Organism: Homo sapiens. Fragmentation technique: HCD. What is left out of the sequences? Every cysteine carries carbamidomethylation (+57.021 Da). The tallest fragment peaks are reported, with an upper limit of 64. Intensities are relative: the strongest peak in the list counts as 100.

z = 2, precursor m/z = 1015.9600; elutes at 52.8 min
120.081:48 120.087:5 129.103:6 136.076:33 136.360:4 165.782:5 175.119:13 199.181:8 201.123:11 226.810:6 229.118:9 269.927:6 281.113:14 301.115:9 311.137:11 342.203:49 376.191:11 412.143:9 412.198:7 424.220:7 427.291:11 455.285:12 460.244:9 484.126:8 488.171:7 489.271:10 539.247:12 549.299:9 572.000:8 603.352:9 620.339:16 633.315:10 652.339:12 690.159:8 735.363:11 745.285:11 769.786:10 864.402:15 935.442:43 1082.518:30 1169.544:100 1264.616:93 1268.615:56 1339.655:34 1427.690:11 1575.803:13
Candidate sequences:
* ANDQDFAVSFAEDASSSLR as its M+1 isotope (confidence 0.85)
Mods: none
Bonds covered: 11 of 18
Measured neutral mass: 2029.905 Da (M+1 peak)
Peak identities: imm F 120.081 | y1 175.119 | internal SL 201.123 | b3 301.115 | b4-NH3 412.143 | y5 549.299 | y6 620.339 | y7 735.363 | b7-NH3 745.285 | y8 864.402 | y9 935.442 | y10 1082.518 | y11 1169.544 | y12 1268.615 | y13 1339.655